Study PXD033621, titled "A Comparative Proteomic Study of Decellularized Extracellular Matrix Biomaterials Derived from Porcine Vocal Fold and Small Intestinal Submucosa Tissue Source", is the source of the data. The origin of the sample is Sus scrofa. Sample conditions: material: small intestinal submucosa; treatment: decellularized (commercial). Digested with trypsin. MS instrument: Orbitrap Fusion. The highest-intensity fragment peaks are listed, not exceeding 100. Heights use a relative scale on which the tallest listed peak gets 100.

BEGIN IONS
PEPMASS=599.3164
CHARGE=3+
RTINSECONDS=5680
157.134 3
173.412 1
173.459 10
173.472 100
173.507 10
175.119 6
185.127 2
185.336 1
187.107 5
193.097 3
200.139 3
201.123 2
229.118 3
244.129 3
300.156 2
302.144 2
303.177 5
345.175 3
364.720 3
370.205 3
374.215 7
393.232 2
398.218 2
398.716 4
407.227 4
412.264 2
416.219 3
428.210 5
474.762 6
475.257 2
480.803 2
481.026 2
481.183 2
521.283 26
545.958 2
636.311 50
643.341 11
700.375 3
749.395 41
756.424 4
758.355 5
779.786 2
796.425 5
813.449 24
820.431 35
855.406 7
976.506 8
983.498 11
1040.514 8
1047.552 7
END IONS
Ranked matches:
#1 TGK(cm)ALNLGYALDFAQR (70%)
Precursor neutral mass: 1794.927 Da
Fragment annotation:
int. AL-CO: 157.134
y1: 175.119
int. AL: 185.127
int. LD-CO: 201.123
int. LD: 229.118
int. GK(cm): 244.129
int. ALD: 300.156
y2: 303.177
b3: 345.175
b7-NH3^2: 370.205
y3: 374.215
b8-H2O^2: 398.218
b8-NH3^2: 398.716
b8^2: 407.227
b4: 416.219
y4: 521.283
y5: 636.311
b6: 643.341
y6: 749.395
b7: 756.424
b8-NH3: 796.425
b8: 813.449
y7: 820.431
b9: 976.506
y8: 983.498
y9: 1040.514
b10: 1047.552